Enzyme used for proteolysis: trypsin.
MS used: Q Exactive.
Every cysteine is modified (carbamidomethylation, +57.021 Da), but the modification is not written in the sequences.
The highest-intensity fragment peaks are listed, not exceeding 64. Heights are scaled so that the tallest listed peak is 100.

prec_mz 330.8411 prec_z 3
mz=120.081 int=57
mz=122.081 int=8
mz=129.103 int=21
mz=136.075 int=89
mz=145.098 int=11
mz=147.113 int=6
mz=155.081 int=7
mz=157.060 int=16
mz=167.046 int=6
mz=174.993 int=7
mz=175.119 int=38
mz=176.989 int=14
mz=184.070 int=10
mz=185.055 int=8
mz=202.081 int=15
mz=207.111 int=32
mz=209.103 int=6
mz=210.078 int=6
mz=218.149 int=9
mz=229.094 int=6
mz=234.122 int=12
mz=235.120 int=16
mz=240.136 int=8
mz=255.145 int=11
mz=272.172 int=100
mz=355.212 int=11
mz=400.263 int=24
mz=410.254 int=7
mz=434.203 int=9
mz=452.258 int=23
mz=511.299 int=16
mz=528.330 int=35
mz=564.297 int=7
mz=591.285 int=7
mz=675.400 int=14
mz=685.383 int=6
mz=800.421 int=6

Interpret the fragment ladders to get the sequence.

Precursor m/z 330.8411 at 3+ works out to 989.501 Da neutral mass.

y series, C-terminal residue first, counted from water plus a proton (19.018):
y1 175.119: +156.101 = R
y2 272.172: +97.053 = P
y3 400.263: +128.091 = K
y4 528.330: +128.067 = Q
y5 675.400: +147.070 = F
Delta mass, final y ion to intact peptide (MH+): 315.11 = a gap, perhaps E + W

That gives [gap 315.11]FQKPR; these steps do not settle the rest.

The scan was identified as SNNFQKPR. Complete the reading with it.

SNN accounts for the 315.11 gap (calc. 315.118).
Whole peptide: calculated 989.504 Da, measured 989.501.

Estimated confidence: 99%
What each peak is: 120.081 -> immonium F; 175.119 -> y1; 184.070 -> b2-H2O; 185.055 -> b2-NH3; 202.081 -> b2; 229.094 -> internal NN; 255.145 -> y2-NH3; 272.172 -> y2; 400.263 -> y3; 511.299 -> y4-NH3; 528.330 -> y4; 675.400 -> y5